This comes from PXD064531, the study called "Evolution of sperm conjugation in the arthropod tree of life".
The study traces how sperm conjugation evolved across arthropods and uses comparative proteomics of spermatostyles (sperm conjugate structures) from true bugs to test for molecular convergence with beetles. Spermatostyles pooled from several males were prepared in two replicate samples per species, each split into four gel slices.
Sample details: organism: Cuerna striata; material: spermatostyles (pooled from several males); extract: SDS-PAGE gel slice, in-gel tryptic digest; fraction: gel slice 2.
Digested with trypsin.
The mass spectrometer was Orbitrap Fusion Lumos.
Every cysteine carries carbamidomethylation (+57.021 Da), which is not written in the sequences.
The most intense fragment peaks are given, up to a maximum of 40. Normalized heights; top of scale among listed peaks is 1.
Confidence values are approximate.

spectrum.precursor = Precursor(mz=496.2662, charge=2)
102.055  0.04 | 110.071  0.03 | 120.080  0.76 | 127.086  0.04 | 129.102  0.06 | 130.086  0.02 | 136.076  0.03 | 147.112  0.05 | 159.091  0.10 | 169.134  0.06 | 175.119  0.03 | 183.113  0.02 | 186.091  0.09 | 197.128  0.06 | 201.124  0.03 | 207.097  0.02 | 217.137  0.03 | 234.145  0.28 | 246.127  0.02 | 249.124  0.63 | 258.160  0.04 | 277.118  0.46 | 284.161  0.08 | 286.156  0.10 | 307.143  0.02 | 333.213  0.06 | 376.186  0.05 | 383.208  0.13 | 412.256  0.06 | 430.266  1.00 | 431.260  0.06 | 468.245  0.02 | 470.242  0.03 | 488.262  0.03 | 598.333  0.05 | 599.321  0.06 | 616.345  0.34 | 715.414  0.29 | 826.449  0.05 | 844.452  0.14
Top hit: FEVWPVSK, probability 0.99
Elemental formula: C49H70N10O12
Intensity explained: 92%
Cleavages seen: 7 of 7
Observed mass: 990.518 Da
Fragment annotation:
102.055  0.04 (Imm-E) | 110.071  0.03 (?) | 120.080  0.76 (Imm-F) | 127.086  0.04 (?) | 129.102  0.06 (y1-H2O) | 130.086  0.02 (y1-NH3) | 136.076  0.03 (?) | 147.112  0.05 (y1) | 159.091  0.10 (Imm-W) | 169.134  0.06 (int(PV-CO)) | 175.119  0.03 (?) | 183.113  0.02 (?) | 186.091  0.09 (?) | 197.128  0.06 (int(PV)) | 201.124  0.03 (?) | 207.097  0.02 (?) | 217.137  0.03 (?) | 234.145  0.28 (y2) | 246.127  0.02 (?) | 249.124  0.63 (a2) | 258.160  0.04 (int(VW-CO)) | 277.118  0.46 (b2) | 284.161  0.08 (int(PVS)) | 286.156  0.10 (int(VW)) | 307.143  0.02 (?) | 333.213  0.06 (y3) | 376.186  0.05 (b3) | 383.208  0.13 (int(VWP)) | 412.256  0.06 (y4-H2O) | 430.266  1.00 (y4) | 431.260  0.06 (?) | 468.245  0.02 (?) | 470.242  0.03 (int(WPVS)) | 488.262  0.03 (?) | 598.333  0.05 (y5-H2O) | 599.321  0.06 (y5-NH3) | 616.345  0.34 (y5) | 715.414  0.29 (y6) | 826.449  0.05 (y7-H2O) | 844.452  0.14 (y7)